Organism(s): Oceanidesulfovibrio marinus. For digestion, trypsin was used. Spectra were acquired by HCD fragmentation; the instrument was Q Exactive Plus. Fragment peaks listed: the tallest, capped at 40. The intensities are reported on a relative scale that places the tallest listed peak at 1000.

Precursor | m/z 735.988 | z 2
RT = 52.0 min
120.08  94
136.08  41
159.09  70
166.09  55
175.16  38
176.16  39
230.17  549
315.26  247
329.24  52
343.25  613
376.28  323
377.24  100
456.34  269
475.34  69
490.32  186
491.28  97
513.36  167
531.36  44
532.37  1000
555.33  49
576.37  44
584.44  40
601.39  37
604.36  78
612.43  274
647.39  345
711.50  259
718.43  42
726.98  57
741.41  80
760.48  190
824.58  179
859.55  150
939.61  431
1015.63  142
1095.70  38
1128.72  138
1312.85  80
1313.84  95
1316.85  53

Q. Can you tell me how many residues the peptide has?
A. It contains 10 residues.

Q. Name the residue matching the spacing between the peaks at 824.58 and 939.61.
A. The residue matching the gap of 115.03 is asparagine (N) with deamidation, residue mass 115.03.

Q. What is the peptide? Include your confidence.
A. (tmt)-ILGVVLN(deam)GVK(tmt)
Conf.: confident, 99%
Lower-ranked matches: none

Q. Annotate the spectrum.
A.
376.28,y1
475.34,y2
532.37,y3
647.39,y4
760.48,y5
859.55,y6
1015.63,y8
1128.72,y9
343.25,b1
456.34,b2
513.36,b3
612.43,b4
711.50,b5
824.58,b6
939.61,b7
1095.70,b9
315.26,a1
726.98,precursor-H2O²⁺
230.17,intact tag

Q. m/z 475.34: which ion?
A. m/z 475.34 represents y2, namely the last 2 residues (VK), charge 1+.

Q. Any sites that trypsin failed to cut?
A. Zero missed sites.